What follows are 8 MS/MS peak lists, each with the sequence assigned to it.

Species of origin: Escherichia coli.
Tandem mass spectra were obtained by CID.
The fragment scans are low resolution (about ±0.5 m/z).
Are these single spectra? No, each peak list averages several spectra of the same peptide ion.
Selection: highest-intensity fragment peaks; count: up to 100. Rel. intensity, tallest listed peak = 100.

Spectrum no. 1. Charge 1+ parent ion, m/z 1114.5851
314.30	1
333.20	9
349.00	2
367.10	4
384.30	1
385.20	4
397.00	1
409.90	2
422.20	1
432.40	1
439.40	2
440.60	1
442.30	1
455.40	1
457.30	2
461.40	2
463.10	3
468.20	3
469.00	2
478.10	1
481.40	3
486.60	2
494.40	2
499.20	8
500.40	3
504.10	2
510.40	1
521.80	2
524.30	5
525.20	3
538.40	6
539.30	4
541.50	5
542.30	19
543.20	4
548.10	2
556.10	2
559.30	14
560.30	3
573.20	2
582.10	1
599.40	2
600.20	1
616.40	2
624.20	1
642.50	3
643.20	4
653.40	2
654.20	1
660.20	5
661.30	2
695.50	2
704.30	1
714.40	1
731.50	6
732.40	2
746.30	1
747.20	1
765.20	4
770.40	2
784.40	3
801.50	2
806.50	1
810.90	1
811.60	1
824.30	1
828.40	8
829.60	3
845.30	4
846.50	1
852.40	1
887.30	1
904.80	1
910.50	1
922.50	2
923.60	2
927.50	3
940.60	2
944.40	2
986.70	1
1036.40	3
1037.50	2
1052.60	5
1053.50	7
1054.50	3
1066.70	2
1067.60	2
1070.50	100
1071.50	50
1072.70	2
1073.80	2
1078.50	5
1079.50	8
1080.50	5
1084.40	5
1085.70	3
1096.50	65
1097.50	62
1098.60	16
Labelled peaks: 1096.50 precursor-H2O | 542.30 y5-NH3 | 559.30 y5 | 333.20 y3 | 828.40 y8-NH3 | 543.20 y5-NH3 M+1 | 560.30 y5 M+1 | 829.60 y8-NH3 M+1
Match: VAVNATPESAR
Conf.: confident
Other candidates: none in contention
Share of listed intensity explained: 22%
Bond coverage: 2 of 10
From protein: Deoxyribose-phosphate aldolase (deoC, P0A6L0)

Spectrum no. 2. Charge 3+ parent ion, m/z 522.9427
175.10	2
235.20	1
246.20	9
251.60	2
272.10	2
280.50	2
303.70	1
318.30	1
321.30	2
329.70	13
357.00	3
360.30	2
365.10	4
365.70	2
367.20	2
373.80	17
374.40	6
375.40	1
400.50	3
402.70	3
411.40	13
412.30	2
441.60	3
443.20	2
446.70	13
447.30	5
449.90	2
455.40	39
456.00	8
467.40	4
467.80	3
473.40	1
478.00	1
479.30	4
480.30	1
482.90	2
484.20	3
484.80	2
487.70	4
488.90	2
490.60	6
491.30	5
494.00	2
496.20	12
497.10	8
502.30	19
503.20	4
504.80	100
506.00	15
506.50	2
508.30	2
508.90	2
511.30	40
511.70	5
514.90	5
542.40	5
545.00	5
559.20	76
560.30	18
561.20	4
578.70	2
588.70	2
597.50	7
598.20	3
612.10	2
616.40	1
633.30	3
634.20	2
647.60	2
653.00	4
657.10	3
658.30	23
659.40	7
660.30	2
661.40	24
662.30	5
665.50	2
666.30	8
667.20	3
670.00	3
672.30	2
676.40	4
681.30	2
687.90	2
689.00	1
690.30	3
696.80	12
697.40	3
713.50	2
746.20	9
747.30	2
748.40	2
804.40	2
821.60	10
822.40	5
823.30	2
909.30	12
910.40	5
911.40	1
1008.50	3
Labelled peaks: 504.80 b9++ | 559.20 y5 | 455.40 b8++ | 661.40 b12++ | 658.30 y6 | 502.30 y4 | 560.30 y5 M+1 | 373.80 b7++ | 411.40 y7++ | 446.70 b8-NH3++ or b8-H2O++ | 329.70 y6++ | 909.30 b8 | 696.80 b13++ | 821.60 y7 | 246.20 y2 | 746.20 b7 | 659.40 y6 M+1 | 822.40 y7 M+1 | 910.40 b8 M+1 | 479.30 b4 | 503.20 y4 M+1 | 1008.50 b9 | 633.30 b6 | 467.80 y8++ | 747.30 b7 M+1 | 480.30 b4 M+1
Match: VHNQPGLYVGQQAR
Conf.: confident
Other candidates: none in contention
Share of listed intensity explained: 62%
Bond coverage: 8 of 13
From protein: Outer membrane protein Slp (slp, P37194)

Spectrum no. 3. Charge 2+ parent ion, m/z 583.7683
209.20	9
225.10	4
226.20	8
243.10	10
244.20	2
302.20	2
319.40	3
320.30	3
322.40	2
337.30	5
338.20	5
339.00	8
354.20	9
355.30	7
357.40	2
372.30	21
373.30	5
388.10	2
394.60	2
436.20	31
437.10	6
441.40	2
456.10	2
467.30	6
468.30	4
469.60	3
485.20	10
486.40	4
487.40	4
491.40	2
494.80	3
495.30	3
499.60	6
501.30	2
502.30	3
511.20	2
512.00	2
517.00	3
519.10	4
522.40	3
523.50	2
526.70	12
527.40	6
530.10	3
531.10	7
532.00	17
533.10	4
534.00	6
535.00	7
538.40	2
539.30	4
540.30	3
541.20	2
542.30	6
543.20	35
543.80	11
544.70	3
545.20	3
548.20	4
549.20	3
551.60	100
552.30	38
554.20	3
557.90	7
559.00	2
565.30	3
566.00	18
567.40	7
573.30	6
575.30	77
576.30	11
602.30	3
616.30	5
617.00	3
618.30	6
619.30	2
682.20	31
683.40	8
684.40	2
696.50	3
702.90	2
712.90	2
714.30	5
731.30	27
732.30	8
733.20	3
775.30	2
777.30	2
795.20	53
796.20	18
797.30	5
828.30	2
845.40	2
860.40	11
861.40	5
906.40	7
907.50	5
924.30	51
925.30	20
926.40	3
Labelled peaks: 795.20 y6 | 924.30 y7 | 436.20 y3 | 682.20 y5 | 731.30 b6 | 372.30 b3 | 925.30 y7 M+1 | 796.20 y6 M+1 | 526.70 y8++ | 485.20 b4 | 243.10 b2 | 354.20 b3-H2O | 226.20 b2-NH3 | 732.30 b6 M+1 | 467.30 b4-H2O | 437.10 y3 M+1 | 714.30 b6-NH3 | 616.30 b5 | 373.30 b3 M+1 | 225.10 b2-H2O | 486.40 b4 M+1 | 845.40 b7 | 777.30 y6-H2O | 828.30 b7-NH3
Match: NKELMDNM(+15.99)R
Conf.: confident
Other candidates: none in contention
Share of listed intensity explained: 38%
Bond coverage: 7 of 8
From protein: Trigger factor (tig, P0A850)

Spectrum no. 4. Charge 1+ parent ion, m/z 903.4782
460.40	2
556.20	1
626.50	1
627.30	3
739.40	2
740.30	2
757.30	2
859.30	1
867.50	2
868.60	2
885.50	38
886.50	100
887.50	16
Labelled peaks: 886.50 precursor-NH3 | 885.50 precursor-H2O | 627.30 b6-NH3 | 460.40 y4
Match: QTVDEALK
Conf.: fairly confident
Other candidates: none in contention
Share of listed intensity explained: 83%
Bond coverage: 1 of 7
From protein: Maltose/maltodextrin-binding periplasmic protein (malE, P0AEX9)

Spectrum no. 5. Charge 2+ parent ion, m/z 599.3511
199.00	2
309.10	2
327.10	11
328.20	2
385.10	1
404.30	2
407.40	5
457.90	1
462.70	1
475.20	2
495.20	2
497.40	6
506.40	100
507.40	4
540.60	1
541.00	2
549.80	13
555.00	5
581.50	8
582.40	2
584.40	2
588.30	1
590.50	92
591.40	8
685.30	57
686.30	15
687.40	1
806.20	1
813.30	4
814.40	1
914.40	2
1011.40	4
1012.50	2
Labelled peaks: 506.40 y9++ | 590.50 precursor-H2O++ | 685.30 y6 | 686.30 y6 M+1 | 549.80 y10++ | 497.40 y9-H2O++ | 407.40 y7++ | 813.30 y7 | 1011.40 y9 | 495.20 b5-H2O | 914.40 y8 | 475.20 y4 | 1012.50 y9 M+1 | 814.40 y7 M+1
Match: VSPTKPLATQR
Conf.: confident
Other candidates: none in contention
Share of listed intensity explained: 84%
Bond coverage: 6 of 10
From protein: NADP-dependent malic enzyme (maeB, P76558)

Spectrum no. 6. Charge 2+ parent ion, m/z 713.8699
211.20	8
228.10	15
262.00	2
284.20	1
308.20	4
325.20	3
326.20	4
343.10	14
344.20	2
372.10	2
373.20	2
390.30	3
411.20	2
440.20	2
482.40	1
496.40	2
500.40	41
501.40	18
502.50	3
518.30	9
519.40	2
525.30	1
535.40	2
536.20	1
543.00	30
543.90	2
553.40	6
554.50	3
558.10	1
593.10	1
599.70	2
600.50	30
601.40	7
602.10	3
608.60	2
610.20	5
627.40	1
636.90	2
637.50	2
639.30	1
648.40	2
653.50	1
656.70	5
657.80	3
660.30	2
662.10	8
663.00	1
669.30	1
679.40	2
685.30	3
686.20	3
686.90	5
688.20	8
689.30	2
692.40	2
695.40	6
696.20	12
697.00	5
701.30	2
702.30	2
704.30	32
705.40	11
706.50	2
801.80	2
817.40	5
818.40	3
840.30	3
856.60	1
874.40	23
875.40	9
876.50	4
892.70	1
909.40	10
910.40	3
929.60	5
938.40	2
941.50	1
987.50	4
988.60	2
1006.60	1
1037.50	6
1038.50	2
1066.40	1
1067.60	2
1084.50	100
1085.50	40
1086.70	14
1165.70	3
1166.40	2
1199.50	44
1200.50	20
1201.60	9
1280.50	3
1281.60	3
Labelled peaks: 1084.50 y9 | 1199.50 y10 | 1085.50 y9 M+1 | 704.30 y5 | 543.00 y9++ | 600.50 y10++ | 874.40 y7 | 1200.50 y10 M+1 | 228.10 b2 | 343.10 b3 | 909.40 b8 | 875.40 y7 M+1 | 518.30 y4 | 211.20 b2-NH3 | 553.40 b5 | 1037.50 b9 | 695.40 a7 | 817.40 y6 | 610.20 b6 | 326.20 b3-NH3 | 987.50 y8 | 390.30 y3 | 1165.70 b10 | 818.40 y6 M+1 | 1280.50 b11 | 686.20 y5-H2O | 325.20 b3-H2O | 910.40 b8 M+1 | 554.50 b5 M+1 | 1281.60 b11 M+1 | 1038.50 b9 M+1 | 1067.60 y9-NH3 | 519.40 y4 M+1 | 373.20 y3-NH3 | 988.60 y8 M+1
Match: NLDPLGLWQQDK
Conf.: confident
Other candidates: none in contention
Share of listed intensity explained: 66%
Bond coverage: 10 of 11
From protein: 2-oxoglutarate dehydrogenase E1 component (sucA, P0AFG3)

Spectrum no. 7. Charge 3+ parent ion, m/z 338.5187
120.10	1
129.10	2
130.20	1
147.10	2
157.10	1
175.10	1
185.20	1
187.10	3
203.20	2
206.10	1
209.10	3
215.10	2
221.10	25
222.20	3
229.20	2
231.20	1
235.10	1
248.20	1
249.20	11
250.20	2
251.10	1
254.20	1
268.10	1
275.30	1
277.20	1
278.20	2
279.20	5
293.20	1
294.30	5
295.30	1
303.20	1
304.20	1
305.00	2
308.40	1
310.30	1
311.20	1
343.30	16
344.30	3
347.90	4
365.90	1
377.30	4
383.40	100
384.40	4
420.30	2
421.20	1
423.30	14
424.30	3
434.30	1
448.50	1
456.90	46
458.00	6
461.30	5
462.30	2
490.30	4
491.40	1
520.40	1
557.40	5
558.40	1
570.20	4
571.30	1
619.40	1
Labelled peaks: 383.40 y7++ | 456.90 y8++ | 343.30 y3 | 249.20 b2 | 557.40 y5 | 347.90 y6++ | 147.10 y1 | 558.40 y5 M+1
Match: TFAHVDPVK
Conf.: confident
Other candidates: none in contention
Share of listed intensity explained: 56%
Bond coverage: 6 of 8
From protein: Succinate dehydrogenase flavoprotein subunit (sdhA, P0AC41)

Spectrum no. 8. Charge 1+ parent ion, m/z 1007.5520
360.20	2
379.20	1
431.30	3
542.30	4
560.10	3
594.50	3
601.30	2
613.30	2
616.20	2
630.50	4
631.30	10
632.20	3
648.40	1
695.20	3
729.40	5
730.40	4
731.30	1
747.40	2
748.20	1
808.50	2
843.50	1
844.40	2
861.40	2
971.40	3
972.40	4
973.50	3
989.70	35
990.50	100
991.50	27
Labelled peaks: 990.50 precursor-NH3 | 989.70 precursor-H2O | 631.30 b6-NH3 | 729.40 b7-H2O | 431.30 y4 | 632.20 b6-NH3 M+1
Match: QALTYAVNK
Conf.: confident
Other candidates: none in contention
Share of listed intensity explained: 67%
Bond coverage: 1 of 8
From protein: Dipeptide-binding protein (dppA, P23847)